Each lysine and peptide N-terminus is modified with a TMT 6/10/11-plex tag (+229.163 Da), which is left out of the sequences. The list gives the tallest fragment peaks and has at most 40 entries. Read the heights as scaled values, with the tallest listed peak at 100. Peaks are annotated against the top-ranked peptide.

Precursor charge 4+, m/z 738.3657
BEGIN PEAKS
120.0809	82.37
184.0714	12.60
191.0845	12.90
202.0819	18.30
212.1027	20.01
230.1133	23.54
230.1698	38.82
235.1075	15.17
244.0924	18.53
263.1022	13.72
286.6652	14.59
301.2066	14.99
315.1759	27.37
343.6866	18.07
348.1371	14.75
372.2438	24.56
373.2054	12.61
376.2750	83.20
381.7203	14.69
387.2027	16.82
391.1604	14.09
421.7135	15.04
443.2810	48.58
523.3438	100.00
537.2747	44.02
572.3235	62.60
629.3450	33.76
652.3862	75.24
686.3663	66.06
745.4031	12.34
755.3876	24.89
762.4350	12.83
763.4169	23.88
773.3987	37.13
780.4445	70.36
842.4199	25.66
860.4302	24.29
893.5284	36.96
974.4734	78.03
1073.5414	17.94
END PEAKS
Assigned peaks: 120.08 -> F immonium, 184.07 -> internal SN-H2O, 202.08 -> internal SN, 212.10 -> internal QT-H2O, 230.11 -> internal QT, 230.17 -> cleaved tag, 235.11 -> internal FS, 244.09 -> internal DQ, 263.10 -> internal FD, 301.21 -> b1, 372.24 -> b2, 376.28 -> y1, 381.72 -> y4-H2O 2+, 391.16 -> internal FDQ, 443.28 -> b3, 523.34 -> y2, 572.32 -> b4, 629.35 -> b5, 652.39 -> y3, 686.37 -> b6, 745.40 -> a7, 755.39 -> b7-H2O, 762.44 -> y4-H2O, 763.42 -> y4-NH3, 773.40 -> b7, 780.44 -> y4, 842.42 -> b8-H2O, 860.43 -> b8, 893.53 -> y5, 974.47 -> b9, 1073.54 -> b10
Best match: AAAEGGSSNVFSMFDQTQIQEFK
Conf.: 99%
Monoisotopic mass: 2949.4584 Da
Error: -8.4 ppm
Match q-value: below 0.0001
Protein's organism: Equus caballus
Order taken from the database: F11-Q18

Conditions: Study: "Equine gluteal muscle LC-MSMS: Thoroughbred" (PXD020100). The sample is from Equus caballus. Conditions of this sample: strain: Thoroughbred; material: gluteus medius muscle; mixed groups: 5 RER-susceptible and 5 control horses in one TMT11 multiplex. Enzymatic digestion was performed using trypsin. Instrument for these spectra: Q Exactive HF.